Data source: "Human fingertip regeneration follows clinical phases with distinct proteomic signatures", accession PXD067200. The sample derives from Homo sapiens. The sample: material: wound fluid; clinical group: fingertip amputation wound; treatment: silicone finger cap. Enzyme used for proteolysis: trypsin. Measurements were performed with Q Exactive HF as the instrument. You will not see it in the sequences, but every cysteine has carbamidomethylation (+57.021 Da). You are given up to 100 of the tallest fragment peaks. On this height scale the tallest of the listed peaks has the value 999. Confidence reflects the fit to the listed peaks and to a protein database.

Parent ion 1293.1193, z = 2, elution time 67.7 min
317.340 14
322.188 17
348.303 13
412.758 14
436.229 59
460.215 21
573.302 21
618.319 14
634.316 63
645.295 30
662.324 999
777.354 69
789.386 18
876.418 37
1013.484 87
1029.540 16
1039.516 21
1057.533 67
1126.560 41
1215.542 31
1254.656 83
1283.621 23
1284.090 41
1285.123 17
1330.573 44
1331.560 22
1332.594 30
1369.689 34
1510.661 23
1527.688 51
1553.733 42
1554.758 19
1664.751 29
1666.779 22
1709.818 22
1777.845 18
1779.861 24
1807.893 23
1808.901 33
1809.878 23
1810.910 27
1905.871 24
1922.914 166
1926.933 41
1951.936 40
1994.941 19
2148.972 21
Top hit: no peptide assigned